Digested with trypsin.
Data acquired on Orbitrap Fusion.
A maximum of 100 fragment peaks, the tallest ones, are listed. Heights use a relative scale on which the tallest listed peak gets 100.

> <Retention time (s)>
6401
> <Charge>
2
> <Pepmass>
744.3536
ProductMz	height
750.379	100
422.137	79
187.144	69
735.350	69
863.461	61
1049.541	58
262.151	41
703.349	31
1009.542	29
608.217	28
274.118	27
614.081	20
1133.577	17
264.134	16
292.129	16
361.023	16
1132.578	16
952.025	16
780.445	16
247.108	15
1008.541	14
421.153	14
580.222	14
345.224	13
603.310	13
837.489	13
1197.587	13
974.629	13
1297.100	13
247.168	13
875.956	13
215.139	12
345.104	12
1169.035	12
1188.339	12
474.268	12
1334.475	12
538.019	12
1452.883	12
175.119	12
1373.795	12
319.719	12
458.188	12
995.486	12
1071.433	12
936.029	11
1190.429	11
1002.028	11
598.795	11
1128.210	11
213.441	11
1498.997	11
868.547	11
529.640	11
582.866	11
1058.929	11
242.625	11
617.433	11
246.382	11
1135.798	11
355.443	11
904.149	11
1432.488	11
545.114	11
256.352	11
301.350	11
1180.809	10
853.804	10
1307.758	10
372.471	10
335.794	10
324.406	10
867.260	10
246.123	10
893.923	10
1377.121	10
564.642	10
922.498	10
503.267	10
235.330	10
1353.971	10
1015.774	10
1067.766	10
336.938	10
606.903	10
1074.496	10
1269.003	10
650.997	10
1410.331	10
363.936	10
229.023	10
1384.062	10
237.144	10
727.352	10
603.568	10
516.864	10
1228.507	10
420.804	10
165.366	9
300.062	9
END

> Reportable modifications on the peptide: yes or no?
Affirmative: oxidation on M3.

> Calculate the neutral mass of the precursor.
1486.693 Da; that is (m/z − 1.00728) times 2.

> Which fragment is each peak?
175.119: y1 +R
345.224: y3 +AV
474.268: y4 +E
603.310: y5 +E
750.379: y6 +F
863.461: y7 +L
1049.541: y8 +W
598.795: y9^2 +M(+15.99)
292.129: b2 +QY
1132.578: y9-CH4SO
274.118: b2-H2O
421.153: b3-H2O
422.137: b3-NH3
608.217: b4-NH3
264.134: a2
735.350: precursor-H2O^2
1133.577: y9-CH4SO iso1

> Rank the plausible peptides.
QYM(+15.99)WLFEEAVR (high)

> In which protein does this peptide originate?
Glucose-1-phosphate adenylyltransferase (STA6, Q9LLL6), residues 187 to 197.

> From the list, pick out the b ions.
b2.

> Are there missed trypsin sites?
Zero.

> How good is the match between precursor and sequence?
Since the calculated m/z is 744.3530, the error works out to +0.8 ppm.